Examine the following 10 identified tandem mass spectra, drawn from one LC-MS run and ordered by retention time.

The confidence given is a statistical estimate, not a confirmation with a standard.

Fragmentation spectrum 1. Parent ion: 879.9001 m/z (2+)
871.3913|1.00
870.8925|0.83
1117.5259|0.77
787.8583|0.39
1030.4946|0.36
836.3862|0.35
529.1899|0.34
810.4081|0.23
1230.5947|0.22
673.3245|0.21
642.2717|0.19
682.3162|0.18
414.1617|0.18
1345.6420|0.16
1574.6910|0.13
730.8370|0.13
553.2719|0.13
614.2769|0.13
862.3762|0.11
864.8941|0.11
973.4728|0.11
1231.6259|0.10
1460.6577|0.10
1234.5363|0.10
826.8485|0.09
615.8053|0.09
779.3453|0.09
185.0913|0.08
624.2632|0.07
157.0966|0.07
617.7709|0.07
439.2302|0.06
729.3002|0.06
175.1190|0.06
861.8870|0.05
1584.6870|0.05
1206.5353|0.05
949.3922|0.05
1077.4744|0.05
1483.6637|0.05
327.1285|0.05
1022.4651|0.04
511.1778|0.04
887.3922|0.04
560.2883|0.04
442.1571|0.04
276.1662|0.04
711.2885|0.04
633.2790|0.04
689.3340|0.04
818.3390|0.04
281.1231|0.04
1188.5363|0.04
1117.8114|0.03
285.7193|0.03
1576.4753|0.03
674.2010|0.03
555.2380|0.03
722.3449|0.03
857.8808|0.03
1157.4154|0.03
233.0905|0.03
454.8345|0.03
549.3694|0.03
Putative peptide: SPNDDISGYKENYTR
Est. probability: 99%
PTMs: none
Calculated mass: 1757.7857 Da
Backbone bonds with an ion: 14 of 14
Marked peaks:
  175.1190 y1
  276.1662 y2
  439.2302 y3
  553.2719 y4
  682.3162 y5
  810.4081 y6
  973.4728 y7
  1030.4946 y8
  1117.5259 y9
  1230.5947 y10
  615.8053 y10²⁺
  1345.6420 y11
  673.3245 y11²⁺
  1460.6577 y12
  730.8370 y12²⁺
  1574.6910 y13
  787.8583 y13²⁺
  836.3862 y14²⁺
  185.0913 b2
  414.1617 b4
  529.1899 b5
  642.2717 b6
  729.3002 b7
  949.3922 b9
  1077.4744 b10
  1206.5353 b11
  1584.6870 b14
  779.3453 y13-NH3²⁺
  281.1231 b3-H2O
  511.1778 b5-H2O
  624.2632 b6-H2O
  711.2885 b7-H2O
  1188.5363 b11-H2O
  157.0966 a2
  614.2769 a6
  870.8925 prec-H2O²⁺
  871.3913 prec-NH3²⁺
  327.1285 int. PND
  442.1571 int. PNDD
  555.2380 int. PNDDI

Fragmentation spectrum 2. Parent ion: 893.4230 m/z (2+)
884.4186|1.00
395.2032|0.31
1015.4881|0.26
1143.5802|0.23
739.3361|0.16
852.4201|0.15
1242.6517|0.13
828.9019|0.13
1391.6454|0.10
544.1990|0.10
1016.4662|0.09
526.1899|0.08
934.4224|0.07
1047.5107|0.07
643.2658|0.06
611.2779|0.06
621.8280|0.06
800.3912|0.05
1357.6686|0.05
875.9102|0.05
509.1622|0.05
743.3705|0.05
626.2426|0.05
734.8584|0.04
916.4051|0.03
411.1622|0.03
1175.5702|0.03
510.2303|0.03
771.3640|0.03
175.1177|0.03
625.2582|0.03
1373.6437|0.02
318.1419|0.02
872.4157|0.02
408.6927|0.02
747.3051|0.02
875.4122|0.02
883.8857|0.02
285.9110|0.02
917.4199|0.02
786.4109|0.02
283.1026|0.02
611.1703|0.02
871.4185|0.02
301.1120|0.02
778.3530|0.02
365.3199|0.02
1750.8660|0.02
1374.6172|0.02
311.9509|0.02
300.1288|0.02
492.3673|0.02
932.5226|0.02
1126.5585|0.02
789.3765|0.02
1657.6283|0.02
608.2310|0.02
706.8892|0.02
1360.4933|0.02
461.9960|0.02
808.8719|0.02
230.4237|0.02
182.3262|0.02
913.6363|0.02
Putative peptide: EGNQDVKYIQTDGYR
Est. probability: 99%
PTMs: none
Calculated mass: 1784.8329 Da
Backbone bonds with an ion: 13 of 14
Marked peaks:
  175.1177 y1
  395.2032 y3
  510.2303 y4
  611.2779 y5
  739.3361 y6
  852.4201 y7
  1015.4881 y8
  1143.5802 y9
  1242.6517 y10
  621.8280 y10²⁺
  1357.6686 y11
  743.3705 y12²⁺
  800.3912 y13²⁺
  828.9019 y14²⁺
  301.1120 b3
  544.1990 b5
  643.2658 b6
  771.3640 b7
  934.4224 b8
  1047.5107 b9
  1175.5702 b10
  1391.6454 b12
  1126.5585 y9-NH3
  734.8584 y12-NH3²⁺
  283.1026 b3-H2O
  411.1622 b4-H2O
  526.1899 b5-H2O
  625.2582 b6-H2O
  626.2426 b6-NH3
  1373.6437 b12-H2O
  1374.6172 b12-NH3
  884.4186 prec-H2O²⁺
  300.1288 int. GNQ

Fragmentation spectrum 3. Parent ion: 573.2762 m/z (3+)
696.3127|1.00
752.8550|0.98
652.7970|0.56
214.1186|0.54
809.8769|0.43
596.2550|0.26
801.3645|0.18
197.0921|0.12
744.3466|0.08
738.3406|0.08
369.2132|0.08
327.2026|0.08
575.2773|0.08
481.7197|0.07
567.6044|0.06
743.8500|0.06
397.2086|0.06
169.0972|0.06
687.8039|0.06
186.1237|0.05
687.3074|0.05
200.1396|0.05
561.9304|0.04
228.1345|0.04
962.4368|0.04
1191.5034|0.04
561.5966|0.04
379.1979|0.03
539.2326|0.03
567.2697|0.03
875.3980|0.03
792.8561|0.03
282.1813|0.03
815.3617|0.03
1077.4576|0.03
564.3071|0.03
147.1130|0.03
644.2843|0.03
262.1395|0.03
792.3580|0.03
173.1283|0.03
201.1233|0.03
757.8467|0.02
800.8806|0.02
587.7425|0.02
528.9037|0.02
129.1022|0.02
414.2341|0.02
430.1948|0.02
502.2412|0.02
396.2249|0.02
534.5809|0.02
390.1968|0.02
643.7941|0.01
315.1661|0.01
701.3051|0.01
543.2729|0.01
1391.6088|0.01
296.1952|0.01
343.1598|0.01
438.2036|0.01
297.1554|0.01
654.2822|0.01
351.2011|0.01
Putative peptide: VNLSLNDSHYGQQDK
Est. probability: 99%
PTMs: none
Calculated mass: 1716.8067 Da
Backbone bonds with an ion: 13 of 14
Marked peaks:
  147.1130 y1
  262.1395 y2
  390.1968 y3
  575.2773 y5
  738.3406 y6
  875.3980 y7
  438.2036 y7²⁺
  962.4368 y8
  481.7197 y8²⁺
  1077.4576 y9
  539.2326 y9²⁺
  1191.5034 y10
  596.2550 y10²⁺
  652.7970 y11²⁺
  1391.6088 y12
  696.3127 y12²⁺
  752.8550 y13²⁺
  502.2412 y13³⁺
  809.8769 y14²⁺
  214.1186 b2
  327.2026 b3
  414.2341 b4
  129.1022 y1-H2O
  587.7425 y10-NH3²⁺
  643.7941 y11-H2O²⁺
  644.2843 y11-NH3²⁺
  687.3074 y12-H2O²⁺
  687.8039 y12-NH3²⁺
  743.8500 y13-H2O²⁺
  744.3466 y13-NH3²⁺
  801.3645 y14-NH3²⁺
  197.0921 b2-NH3
  396.2249 b4-H2O
  397.2086 b4-NH3
  186.1237 a2
  567.2697 prec-H2O³⁺
  567.6044 prec-NH3³⁺
  173.1283 int. LS-CO
  200.1396 int. NL-CO
  201.1233 int. LS
  228.1345 int. NL
  297.1554 int. NLS-H2O
  315.1661 int. NLS
  343.1598 int. LND
  430.1948 int. SLND

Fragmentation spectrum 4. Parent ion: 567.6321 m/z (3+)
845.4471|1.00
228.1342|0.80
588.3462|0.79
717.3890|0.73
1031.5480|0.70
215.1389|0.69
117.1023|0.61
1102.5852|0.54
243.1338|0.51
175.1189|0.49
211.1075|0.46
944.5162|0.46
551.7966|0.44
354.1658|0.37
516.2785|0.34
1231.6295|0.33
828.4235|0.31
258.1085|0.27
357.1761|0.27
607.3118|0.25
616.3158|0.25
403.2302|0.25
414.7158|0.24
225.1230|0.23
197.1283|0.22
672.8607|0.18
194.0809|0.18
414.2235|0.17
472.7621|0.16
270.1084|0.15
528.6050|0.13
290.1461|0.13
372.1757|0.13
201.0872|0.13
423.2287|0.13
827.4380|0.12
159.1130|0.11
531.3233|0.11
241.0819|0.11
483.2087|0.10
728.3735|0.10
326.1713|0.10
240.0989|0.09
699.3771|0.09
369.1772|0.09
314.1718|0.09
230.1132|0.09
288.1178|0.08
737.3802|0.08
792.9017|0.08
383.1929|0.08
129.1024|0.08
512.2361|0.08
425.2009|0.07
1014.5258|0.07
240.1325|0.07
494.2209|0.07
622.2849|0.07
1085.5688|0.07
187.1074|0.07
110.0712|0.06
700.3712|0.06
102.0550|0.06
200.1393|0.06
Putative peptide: VQELEASVQEGKLDR
Est. probability: 99%
PTMs: none
Calculated mass: 1699.8741 Da
Backbone bonds with an ion: 13 of 14
Marked peaks:
  175.1189 y1
  290.1461 y2
  403.2302 y3
  531.3233 y4
  588.3462 y5
  717.3890 y6
  845.4471 y7
  423.2287 y7²⁺
  944.5162 y8
  472.7621 y8²⁺
  1031.5480 y9
  516.2785 y9²⁺
  1102.5852 y10
  551.7966 y10²⁺
  1231.6295 y11
  616.3158 y11²⁺
  672.8607 y12²⁺
  737.3802 y13²⁺
  228.1342 b2
  357.1761 b3
  699.3771 y6-H2O
  827.4380 y7-H2O
  828.4235 y7-NH3
  414.2235 y7-H2O²⁺
  414.7158 y7-NH3²⁺
  1014.5258 y9-NH3
  607.3118 y11-H2O²⁺
  728.3735 y13-H2O²⁺
  792.9017 y14-NH3²⁺
  211.1075 b2-NH3
  200.1393 a2
  159.1130 int. SV-CO
  187.1074 int. SV
  201.0872 int. EA
  215.1389 int. EL-CO
  225.1230 int. EL-H2O
  230.1132 int. QE-CO
  240.0989 int. QE-H2O
  243.1338 int. EL
  258.1085 int. QE
  270.1084 int. EAS-H2O
  288.1178 int. EAS
  314.1718 int. LEA
  354.1658 int. ELE-H2O
  372.1757 int. ELE
  102.0550 immonium E

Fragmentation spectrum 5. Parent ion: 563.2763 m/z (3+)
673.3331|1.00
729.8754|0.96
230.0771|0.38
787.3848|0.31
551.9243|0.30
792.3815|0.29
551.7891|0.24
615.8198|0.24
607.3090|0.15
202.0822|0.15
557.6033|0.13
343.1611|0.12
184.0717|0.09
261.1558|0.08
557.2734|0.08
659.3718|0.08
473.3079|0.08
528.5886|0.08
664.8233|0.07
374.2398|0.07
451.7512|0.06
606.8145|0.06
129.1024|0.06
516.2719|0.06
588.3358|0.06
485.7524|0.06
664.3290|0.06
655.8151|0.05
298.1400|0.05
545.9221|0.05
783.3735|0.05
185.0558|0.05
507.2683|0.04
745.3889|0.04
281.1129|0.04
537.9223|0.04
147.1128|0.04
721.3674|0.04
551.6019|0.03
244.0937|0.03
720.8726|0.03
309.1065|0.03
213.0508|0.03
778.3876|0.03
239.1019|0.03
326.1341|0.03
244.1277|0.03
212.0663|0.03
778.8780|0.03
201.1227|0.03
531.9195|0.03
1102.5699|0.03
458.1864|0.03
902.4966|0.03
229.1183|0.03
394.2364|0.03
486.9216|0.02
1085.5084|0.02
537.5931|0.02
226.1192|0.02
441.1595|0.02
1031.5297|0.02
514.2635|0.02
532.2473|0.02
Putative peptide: NDLDQAEDKADVLNK
Est. probability: 99%
PTMs: none
Calculated mass: 1686.8061 Da
Backbone bonds with an ion: 14 of 14
Marked peaks:
  147.1128 y1
  261.1558 y2
  374.2398 y3
  473.3079 y4
  588.3358 y5
  659.3718 y6
  394.2364 y7²⁺
  902.4966 y8
  451.7512 y8²⁺
  1031.5297 y9
  516.2719 y9²⁺
  1102.5699 y10
  551.7891 y10²⁺
  615.8198 y11²⁺
  673.3331 y12²⁺
  729.8754 y13²⁺
  486.9216 y13³⁺
  787.3848 y14²⁺
  230.0771 b2
  343.1611 b3
  458.1864 b4
  129.1024 y1-H2O
  244.1277 y2-NH3
  507.2683 y9-H2O²⁺
  606.8145 y11-H2O²⁺
  607.3090 y11-NH3²⁺
  664.3290 y12-H2O²⁺
  664.8233 y12-NH3²⁺
  720.8726 y13-H2O²⁺
  721.3674 y13-NH3²⁺
  778.3876 y14-H2O²⁺
  778.8780 y14-NH3²⁺
  212.0663 b2-H2O
  213.0508 b2-NH3
  326.1341 b3-NH3
  441.1595 b4-NH3
  202.0822 a2
  557.2734 prec-H2O³⁺
  557.6033 prec-NH3³⁺
  201.1227 int. DL-CO
  229.1183 int. DL
  244.0937 int. DQ

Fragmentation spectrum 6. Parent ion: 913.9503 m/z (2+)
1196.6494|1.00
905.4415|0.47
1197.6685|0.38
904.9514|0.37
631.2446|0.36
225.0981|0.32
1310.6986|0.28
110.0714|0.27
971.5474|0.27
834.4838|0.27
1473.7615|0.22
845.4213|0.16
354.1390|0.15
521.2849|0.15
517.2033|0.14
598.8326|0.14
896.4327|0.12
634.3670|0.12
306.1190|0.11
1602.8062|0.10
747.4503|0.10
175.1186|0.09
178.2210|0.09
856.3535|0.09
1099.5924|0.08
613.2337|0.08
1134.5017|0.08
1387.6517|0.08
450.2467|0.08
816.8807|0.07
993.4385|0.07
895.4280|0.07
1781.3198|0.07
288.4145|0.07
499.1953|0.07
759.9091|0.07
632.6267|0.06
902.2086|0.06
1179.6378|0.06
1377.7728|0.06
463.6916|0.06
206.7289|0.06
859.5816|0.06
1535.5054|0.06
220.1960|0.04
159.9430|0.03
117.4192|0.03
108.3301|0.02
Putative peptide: HSEYNPQHSLLAQFR
Est. probability: 99%
PTMs: none
Calculated mass: 1825.8860 Da
Backbone bonds with an ion: 13 of 14
Marked peaks:
  175.1186 y1
  450.2467 y3
  521.2849 y4
  634.3670 y5
  747.4503 y6
  834.4838 y7
  971.5474 y8
  1099.5924 y9
  1196.6494 y10
  598.8326 y10²⁺
  1310.6986 y11
  1473.7615 y12
  1602.8062 y13
  845.4213 y14²⁺
  225.0981 b2
  354.1390 b3
  517.2033 b4
  631.2446 b5
  856.3535 b7
  1179.6378 y10-NH3
  499.1953 b4-H2O
  613.2337 b5-H2O
  904.9514 prec-H2O²⁺
  905.4415 prec-NH3²⁺
  110.0714 immonium H

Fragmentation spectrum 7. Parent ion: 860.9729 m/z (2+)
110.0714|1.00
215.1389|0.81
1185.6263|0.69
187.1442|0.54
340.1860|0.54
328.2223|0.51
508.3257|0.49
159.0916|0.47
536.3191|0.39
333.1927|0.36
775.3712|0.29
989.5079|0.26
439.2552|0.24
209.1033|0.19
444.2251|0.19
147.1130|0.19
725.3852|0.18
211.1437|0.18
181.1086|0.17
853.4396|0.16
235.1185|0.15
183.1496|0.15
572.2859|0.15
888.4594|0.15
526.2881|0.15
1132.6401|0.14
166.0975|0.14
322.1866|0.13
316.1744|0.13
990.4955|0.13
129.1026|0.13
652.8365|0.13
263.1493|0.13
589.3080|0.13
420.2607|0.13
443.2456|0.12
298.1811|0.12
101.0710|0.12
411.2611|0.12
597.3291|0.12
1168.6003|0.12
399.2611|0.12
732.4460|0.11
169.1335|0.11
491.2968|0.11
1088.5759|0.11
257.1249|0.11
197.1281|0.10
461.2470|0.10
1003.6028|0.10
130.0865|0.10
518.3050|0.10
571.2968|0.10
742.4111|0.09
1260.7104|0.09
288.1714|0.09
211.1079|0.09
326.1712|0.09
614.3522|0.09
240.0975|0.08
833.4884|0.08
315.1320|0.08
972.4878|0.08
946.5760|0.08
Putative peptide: TLLAHPVTLGEQQWK
Est. probability: 99%
PTMs: none
Calculated mass: 1719.9308 Da
Backbone bonds with an ion: 13 of 14
Marked peaks:
  147.1130 y1
  333.1927 y2
  461.2470 y3
  589.3080 y4
  775.3712 y6
  888.4594 y7
  989.5079 y8
  1088.5759 y9
  1185.6263 y10
  215.1389 b2
  328.2223 b3
  399.2611 b4
  536.3191 b5
  732.4460 b7
  833.4884 b8
  946.5760 b9
  1003.6028 b10
  1132.6401 b11
  1260.7104 b12
  129.1026 y1-H2O
  130.0865 y1-NH3
  444.2251 y3-NH3
  571.2968 y4-H2O
  572.2859 y4-NH3
  972.4878 y8-NH3
  1168.6003 y10-NH3
  652.8365 y11-H2O²⁺
  197.1281 b2-H2O
  518.3050 b5-H2O
  187.1442 a2
  508.3257 a5
  181.1086 int. AH-CO
  209.1033 int. AH
  235.1185 int. HP
  257.1249 int. QQ
  315.1320 int. GEQ
  322.1866 int. LAH
  411.2611 int. PVTL
  597.3291 int. PVTLGE
  101.0710 immonium Q
  110.0714 immonium H
  159.0916 immonium W

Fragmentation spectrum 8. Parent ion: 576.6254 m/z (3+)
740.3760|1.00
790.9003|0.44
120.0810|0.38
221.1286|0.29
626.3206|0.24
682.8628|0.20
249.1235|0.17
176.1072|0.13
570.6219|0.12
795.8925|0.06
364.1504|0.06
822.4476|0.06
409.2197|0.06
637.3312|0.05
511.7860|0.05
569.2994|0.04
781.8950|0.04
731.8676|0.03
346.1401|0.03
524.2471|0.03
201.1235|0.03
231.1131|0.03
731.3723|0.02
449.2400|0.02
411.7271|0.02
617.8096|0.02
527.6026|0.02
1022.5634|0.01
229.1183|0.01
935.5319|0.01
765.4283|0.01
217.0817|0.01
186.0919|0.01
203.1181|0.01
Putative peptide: FTDINDSLGKLDFSR
Est. probability: 99%
PTMs: none
Calculated mass: 1726.8526 Da
Backbone bonds with an ion: 12 of 14
Marked peaks:
  409.2197 y3
  524.2471 y4
  637.3312 y5
  765.4283 y6
  822.4476 y7
  411.7271 y7²⁺
  935.5319 y8
  1022.5634 y9
  511.7860 y9²⁺
  569.2994 y10²⁺
  626.3206 y11²⁺
  682.8628 y12²⁺
  740.3760 y13²⁺
  790.9003 y14²⁺
  527.6026 y14³⁺
  249.1235 b2
  364.1504 b3
  617.8096 y11-NH3²⁺
  731.3723 y13-H2O²⁺
  731.8676 y13-NH3²⁺
  781.8950 y14-H2O²⁺
  231.1131 b2-H2O
  346.1401 b3-H2O
  221.1286 a2
  570.6219 prec-H2O³⁺
  201.1235 int. SL
  217.0817 int. TD
  229.1183 int. DI
  120.0810 immonium F

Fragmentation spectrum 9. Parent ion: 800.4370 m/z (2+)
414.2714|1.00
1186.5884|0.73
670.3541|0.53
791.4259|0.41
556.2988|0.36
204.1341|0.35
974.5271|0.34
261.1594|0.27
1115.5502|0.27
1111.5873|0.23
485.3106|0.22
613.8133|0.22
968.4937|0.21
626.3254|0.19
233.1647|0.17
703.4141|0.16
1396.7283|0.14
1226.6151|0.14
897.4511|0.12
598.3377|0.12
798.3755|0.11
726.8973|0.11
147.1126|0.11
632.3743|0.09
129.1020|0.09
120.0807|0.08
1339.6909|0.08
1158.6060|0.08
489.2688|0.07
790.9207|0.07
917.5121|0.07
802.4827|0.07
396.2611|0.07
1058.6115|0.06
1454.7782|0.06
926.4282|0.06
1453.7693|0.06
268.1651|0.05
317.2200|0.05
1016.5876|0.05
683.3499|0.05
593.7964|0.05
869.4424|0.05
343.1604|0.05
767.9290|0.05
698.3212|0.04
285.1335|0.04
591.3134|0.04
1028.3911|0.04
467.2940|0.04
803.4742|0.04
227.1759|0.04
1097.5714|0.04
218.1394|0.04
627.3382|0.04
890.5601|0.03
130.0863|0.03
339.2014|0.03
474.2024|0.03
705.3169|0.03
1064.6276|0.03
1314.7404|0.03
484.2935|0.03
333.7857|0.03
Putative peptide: FLLDHGDVAFAPLGK
Est. probability: 90%
PTMs: none
Calculated mass: 1598.8457 Da
Backbone bonds with an ion: 14 of 14
Marked peaks:
  147.1126 y1
  204.1341 y2
  317.2200 y3
  414.2714 y4
  485.3106 y5
  632.3743 y6
  703.4141 y7
  802.4827 y8
  917.5121 y9
  974.5271 y10
  1111.5873 y11
  556.2988 y11²⁺
  1226.6151 y12
  613.8133 y12²⁺
  1339.6909 y13
  670.3541 y13²⁺
  726.8973 y14²⁺
  261.1594 b2
  489.2688 b4
  626.3254 b5
  683.3499 b6
  798.3755 b7
  897.4511 b8
  968.4937 b9
  1115.5502 b10
  1186.5884 b11
  593.7964 b11²⁺
  1396.7283 b13
  129.1020 y1-H2O
  130.0863 y1-NH3
  396.2611 y4-H2O
  233.1647 a2
  598.3377 a5
  791.4259 prec-H2O²⁺
  227.1759 int. LL
  268.1651 int. PLG
  339.2014 int. APLG
  343.1604 int. GDVA
  120.0807 immonium F

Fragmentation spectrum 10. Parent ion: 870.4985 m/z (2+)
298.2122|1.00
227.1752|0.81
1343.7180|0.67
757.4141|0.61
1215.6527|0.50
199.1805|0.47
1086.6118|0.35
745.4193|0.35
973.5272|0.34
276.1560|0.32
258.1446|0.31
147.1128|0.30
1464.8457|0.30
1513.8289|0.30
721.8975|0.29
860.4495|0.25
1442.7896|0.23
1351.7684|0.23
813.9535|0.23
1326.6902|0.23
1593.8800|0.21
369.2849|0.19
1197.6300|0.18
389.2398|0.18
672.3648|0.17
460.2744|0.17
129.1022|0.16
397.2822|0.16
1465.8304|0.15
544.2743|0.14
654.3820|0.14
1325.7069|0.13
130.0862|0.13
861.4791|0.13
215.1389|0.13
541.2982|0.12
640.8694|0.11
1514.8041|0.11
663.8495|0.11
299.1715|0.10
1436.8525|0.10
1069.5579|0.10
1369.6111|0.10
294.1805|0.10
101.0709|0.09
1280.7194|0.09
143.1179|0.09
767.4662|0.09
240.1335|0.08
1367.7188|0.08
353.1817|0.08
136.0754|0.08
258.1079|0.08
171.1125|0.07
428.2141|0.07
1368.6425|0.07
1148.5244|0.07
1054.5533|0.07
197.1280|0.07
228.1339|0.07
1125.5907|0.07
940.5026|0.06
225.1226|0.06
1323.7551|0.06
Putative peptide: LLAVQELLDREALEK
Est. probability: 99%
PTMs: none
Calculated mass: 1738.9829 Da
Backbone bonds with an ion: 13 of 14
Marked peaks:
  147.1128 y1
  276.1560 y2
  389.2398 y3
  460.2744 y4
  745.4193 y6
  860.4495 y7
  973.5272 y8
  1086.6118 y9
  1215.6527 y10
  1343.7180 y11
  672.3648 y11²⁺
  1442.7896 y12
  721.8975 y12²⁺
  1513.8289 y13
  757.4141 y13²⁺
  813.9535 y14²⁺
  227.1752 b2
  298.2122 b3
  397.2822 b4
  654.3820 b6
  767.4662 b7
  1280.7194 b11
  640.8694 b11²⁺
  1351.7684 b12
  1464.8457 b13
  1593.8800 b14
  129.1022 y1-H2O
  130.0862 y1-NH3
  258.1446 y2-H2O
  1197.6300 y10-H2O
  1325.7069 y11-H2O
  1326.6902 y11-NH3
  663.8495 y11-NH3²⁺
  199.1805 a2
  369.2849 a4
  1323.7551 a12
  1436.8525 a13
  143.1179 int. AV-CO
  171.1125 int. AV
  228.1339 int. VQ
  258.1079 int. QE
  299.1715 int. AVQ
  428.2141 int. AVQE
  101.0709 immonium Q

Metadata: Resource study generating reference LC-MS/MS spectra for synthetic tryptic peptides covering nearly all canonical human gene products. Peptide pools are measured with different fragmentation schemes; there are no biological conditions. The technique used to fragment the peptides was HCD. The peptides are synthetic standards.